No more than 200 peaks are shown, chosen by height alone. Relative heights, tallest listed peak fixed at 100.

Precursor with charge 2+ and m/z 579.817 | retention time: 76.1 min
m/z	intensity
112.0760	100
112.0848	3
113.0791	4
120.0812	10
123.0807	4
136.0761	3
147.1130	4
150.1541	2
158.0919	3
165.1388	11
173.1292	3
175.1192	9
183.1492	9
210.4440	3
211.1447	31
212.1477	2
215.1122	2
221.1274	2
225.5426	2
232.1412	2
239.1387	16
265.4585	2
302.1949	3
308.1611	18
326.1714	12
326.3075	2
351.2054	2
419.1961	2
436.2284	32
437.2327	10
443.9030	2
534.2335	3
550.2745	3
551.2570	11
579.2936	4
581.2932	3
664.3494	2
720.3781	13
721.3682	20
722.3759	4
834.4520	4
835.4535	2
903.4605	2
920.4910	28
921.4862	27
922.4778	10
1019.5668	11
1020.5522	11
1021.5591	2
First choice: (+42.01)-PVSLGINGFGR (confident)
Modifications: acetylation on the N-terminus; Chemical formula: C52H83N15O15; Monoisotopic mass: 1157.6193 Da; Cleavages seen: 8 of 10; Measured neutral mass: 1157.619 Da; Stretches of unproven order: G5-I6, G8-F9
Ion assignments: 112.0760 (a1) | 113.0791 (a1 13C) | 120.0812 (imm F) | 158.0919 (y1-NH3) | 175.1192 (y1) | 211.1447 (a2) | 212.1477 (a2 13C) | 215.1122 (y2-NH3) | 221.1274 (b2-H2O) | 232.1412 (y2) | 239.1387 (b2) | 308.1611 (b3-H2O) | 326.1714 (b3) | 436.2284 (y4) | 437.2327 (y4 13C) | 550.2745 (y5) | 720.3781 (y7) | 903.4605 (y9-NH3) | 920.4910 (y9) | 921.4862 (y9 13C) | 1019.5668 (y10)

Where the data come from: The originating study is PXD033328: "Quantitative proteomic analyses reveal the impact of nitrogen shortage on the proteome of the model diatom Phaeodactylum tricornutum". Species of origin: Phaeodactylum tricornutum. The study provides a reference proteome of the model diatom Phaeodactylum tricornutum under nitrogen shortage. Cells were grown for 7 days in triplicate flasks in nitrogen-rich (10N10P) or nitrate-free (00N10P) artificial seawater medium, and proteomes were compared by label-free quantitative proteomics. Proteins were cut into peptides with trypsin. Acquisition: HCD on Q Exactive HF.